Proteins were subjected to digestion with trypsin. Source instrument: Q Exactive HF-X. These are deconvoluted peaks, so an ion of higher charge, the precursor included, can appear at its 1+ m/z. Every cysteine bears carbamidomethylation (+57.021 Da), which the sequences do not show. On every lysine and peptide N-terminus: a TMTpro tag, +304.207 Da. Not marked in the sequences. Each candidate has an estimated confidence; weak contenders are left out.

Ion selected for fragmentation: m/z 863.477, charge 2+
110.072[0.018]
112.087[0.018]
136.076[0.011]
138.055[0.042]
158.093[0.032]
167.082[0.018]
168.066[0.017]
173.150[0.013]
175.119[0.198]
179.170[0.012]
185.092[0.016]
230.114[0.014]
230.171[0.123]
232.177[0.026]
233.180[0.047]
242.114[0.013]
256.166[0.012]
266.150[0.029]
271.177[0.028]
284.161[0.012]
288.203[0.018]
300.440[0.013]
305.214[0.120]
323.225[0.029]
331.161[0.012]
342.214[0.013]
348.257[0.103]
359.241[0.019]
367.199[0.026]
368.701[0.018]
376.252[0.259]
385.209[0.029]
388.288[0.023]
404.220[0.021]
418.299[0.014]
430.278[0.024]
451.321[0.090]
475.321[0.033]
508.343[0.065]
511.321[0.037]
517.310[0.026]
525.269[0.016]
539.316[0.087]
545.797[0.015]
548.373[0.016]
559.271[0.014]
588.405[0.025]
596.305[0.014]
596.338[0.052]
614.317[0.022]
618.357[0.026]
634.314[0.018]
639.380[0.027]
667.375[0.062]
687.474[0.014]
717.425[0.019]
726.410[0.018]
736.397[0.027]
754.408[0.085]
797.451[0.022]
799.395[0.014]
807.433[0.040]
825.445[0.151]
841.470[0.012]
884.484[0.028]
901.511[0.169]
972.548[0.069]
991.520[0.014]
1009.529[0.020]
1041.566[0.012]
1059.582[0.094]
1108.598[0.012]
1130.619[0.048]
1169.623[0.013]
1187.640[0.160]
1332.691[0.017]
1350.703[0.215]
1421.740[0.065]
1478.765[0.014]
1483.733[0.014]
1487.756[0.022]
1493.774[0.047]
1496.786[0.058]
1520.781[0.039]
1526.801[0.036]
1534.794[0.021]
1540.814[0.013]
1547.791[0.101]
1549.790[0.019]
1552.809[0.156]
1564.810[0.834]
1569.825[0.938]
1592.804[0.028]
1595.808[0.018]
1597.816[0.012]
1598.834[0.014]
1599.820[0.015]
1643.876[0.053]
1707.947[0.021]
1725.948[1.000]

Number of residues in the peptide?
15 amino acid residues.

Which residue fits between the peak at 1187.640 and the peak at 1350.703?
The step is 163.063; tyrosine (Y) has residue mass 163.063 and matches it.

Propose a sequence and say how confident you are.
AYGASAPSVTSAALR, probability 0.99

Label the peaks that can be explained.
112.09	imm R-NH3
136.08	imm Y
158.09	y(1)-NH3+
175.12	y(1)+
230.11	internal ASA
256.17	internal AAL
266.15	internal PSV-H2O
271.18	y(2)-NH3+
284.16	internal PSV
288.20	y(2)+
305.21	tag ion
331.16	internal TSAA
342.21	y(3)-NH3+
348.26	a(1)+
359.24	y(3)+
376.25	b(1)+
385.21	internal PSVT
430.28	y(4)+
511.32	a(2)+
517.31	y(5)+
539.32	b(2)+
596.34	b(3)+
618.36	y(6)+
639.38	a(4)+
667.38	b(4)+
717.43	y(7)+
726.41	a(5)+
736.40	b(5)-H2O+
754.41	b(5)+
797.45	a(6)+
807.43	b(6)-H2O+
825.45	b(6)+
884.48	y(9)-NH3+
901.51	y(9)+
972.55	y(10)+
991.52	b(8)-H2O+
1009.53	b(8)+
1041.57	y(11)-H2O+
1059.58	y(11)+
1108.60	b(9)+
1130.62	y(12)+
1169.62	y(13)-H2O+
1187.64	y(13)+
1332.69	y(14)-H2O+
1350.70	y(14)+
1725.95	prec+